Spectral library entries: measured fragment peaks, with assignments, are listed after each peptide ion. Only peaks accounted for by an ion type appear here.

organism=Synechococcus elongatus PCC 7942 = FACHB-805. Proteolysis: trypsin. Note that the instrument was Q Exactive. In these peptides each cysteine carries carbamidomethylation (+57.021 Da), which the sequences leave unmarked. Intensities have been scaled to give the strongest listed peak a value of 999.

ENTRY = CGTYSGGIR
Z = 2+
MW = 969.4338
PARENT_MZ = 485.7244
m/e	rel. int.	Ion
489.28	999	y5+
136.08	591	imm(Y)
652.34	541	y6+
133.04	491	a1+
175.12	461	y1+
402.25	363	y4+
753.39	353	y7+
218.06	320	b2+
810.41	292	y8+
319.11	269	b3+
301.10	207	b3-H2O+
190.06	202	a2+
158.09	138	y1-NH3+
159.08	109	GT internal
315.17	84	SGGI internal
112.09	79	imm(R-NH3)
345.22	63	y3+
472.25	62	y5-NH3+
385.22	60	y4-NH3+
271.18	51	y2-NH3+
792.40	51	y8-H2O+
200.05	48	b2-H2O+
Probability: 99%